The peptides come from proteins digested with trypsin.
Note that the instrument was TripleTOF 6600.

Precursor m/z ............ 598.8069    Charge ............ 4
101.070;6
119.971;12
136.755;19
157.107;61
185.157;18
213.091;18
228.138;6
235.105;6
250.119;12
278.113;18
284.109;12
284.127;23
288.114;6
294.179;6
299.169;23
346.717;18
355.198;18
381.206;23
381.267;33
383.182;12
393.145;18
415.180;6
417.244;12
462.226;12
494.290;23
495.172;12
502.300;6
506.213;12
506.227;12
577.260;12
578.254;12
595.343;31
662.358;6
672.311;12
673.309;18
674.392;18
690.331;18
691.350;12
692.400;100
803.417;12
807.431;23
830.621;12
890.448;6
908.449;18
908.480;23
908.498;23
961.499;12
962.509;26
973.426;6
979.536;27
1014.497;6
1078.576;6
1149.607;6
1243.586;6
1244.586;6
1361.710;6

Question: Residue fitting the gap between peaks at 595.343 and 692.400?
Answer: Gap of 97.057 observed, consistent with residue mass 97.053 for proline (P).

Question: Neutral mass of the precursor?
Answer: A neutral mass of 2391.198 Da follows from (m/z − 1.00728) × 4.

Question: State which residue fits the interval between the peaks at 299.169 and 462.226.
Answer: Observed 163.057, residue mass 163.063, matched to tyrosine (Y).

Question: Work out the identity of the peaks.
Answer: 294.179 y(2)+ +FK, 381.206 y(3)+ +S, 494.290 y(4)+ +I, 595.343 y(5)+ +T, 692.400 y(6)+ +P, 807.431 y(7)+ +D, 908.480 y(8)+ +T, 979.536 y(9)+ +A, 1078.576 y(10)+ +V, 1149.607 y(11)+ +A, 1361.710 y(13)+ +PD, 299.169 b(3)+ +AIN, 462.226 b(4)+ +Y, 577.260 b(5)+ +D, 690.331 b(6)+ +L, 803.417 b(7)+ +L, 1243.586 b(11)+, 674.392 y(6)-H2O+, 890.448 y(8)-H2O+, 961.499 y(9)-H2O+, 962.509 y(9)-NH3+, 672.311 b(6)-H2O+, 673.309 b(6)-NH3+, 1014.497 b(9)-NH3+, 235.105 int. SF, 250.119 int. NY-CO, 278.113 int. NY, 284.127 int. PDA, 288.114 int. ATD, 415.180 int. TDPT, 506.227 int. INYD, 1244.586 b(11)+ isotope

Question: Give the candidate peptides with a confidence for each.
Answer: AINYDLLNNPDAVATDPTISFK
ID confidence: confident
Also possible: none

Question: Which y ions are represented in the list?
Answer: y2, y3, y4, y5, y6, y7, y8, y9, y10, y11 and y13.